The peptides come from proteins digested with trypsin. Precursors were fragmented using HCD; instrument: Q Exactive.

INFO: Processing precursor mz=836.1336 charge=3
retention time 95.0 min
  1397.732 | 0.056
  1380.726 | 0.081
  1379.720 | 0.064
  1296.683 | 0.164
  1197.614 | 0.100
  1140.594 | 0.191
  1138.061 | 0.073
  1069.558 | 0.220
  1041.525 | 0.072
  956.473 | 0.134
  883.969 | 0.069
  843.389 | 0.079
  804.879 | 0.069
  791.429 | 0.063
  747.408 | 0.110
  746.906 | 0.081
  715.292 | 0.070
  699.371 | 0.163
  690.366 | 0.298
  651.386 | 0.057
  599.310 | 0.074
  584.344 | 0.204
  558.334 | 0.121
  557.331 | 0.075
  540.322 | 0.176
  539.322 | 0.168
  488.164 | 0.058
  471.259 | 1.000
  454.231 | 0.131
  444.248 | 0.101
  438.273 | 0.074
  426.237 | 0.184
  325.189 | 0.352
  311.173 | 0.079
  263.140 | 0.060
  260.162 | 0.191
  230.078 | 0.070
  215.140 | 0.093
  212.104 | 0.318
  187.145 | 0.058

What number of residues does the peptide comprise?
It contains 24 residues.

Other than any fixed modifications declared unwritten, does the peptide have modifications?
Negative.

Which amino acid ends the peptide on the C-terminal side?
The residue is glutamine (Q).

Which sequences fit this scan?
{"NDEELNKLLAGVTIAQGGVLPNIQ": 0.90}

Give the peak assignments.
  187.145 internal-TI-CO
  212.104 internal-PN
  215.140 internal-TI
  230.078 b2
  260.162 y2
  325.189 internal-LPN
  438.273 internal-LPNI
  454.231 y4-NH3
  471.259 y4
  488.164 b4
  584.344 y5
  599.310 b11^2
  690.366 b13-H2O^2
  699.371 b13^2
  715.292 b6
  746.906 b14-H2O^2
  747.408 b14-H2O^2 iso1
  791.429 b15^2
  843.389 b7
  883.969 b17^2
  956.473 b8
  1069.558 b9
  1140.594 b10
  1197.614 b11
  1296.683 b12
  1379.720 b13-H2O
  1380.726 b13-H2O iso1
  1397.732 b13

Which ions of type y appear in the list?
y2, y4 and y5.